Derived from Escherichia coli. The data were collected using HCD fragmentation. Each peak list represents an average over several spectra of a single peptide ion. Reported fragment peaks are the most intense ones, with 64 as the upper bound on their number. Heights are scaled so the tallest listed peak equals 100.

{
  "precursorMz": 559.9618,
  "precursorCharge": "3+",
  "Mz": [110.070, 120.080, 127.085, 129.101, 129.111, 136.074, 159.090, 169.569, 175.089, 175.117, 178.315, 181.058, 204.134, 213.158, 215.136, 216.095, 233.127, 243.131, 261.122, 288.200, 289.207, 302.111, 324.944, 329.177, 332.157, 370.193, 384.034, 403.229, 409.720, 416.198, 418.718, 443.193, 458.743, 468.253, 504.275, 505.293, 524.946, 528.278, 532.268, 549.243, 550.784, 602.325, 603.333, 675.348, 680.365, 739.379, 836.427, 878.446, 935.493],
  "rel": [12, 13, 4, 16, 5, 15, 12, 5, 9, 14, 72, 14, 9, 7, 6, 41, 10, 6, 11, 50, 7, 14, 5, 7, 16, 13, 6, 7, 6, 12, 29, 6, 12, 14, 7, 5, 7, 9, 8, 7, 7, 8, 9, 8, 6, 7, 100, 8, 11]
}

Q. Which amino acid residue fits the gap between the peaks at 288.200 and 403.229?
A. Difference 115.029, in line with asparagine (N) with deamidation (residue mass 115.027).

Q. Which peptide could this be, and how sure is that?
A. SQLDWLVPHQAN[+0.9840]LR - secure

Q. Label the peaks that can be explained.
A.
mz,ion
836.427,y7
288.200,y2
216.095,b2
418.718,y7^2
302.111,int. DW
468.253,y8^2
175.117,y1
370.193,y6^2
159.090,W immonium
110.070,H immonium
935.493,y8
528.278,int. LDWL
602.325,y5
675.348,y11^2
403.229,y3
289.207,y2 13C
549.243,int. PHQAN[+0.9840]
213.158,int. LV
329.177,b3
739.379,y6
129.111,R immonium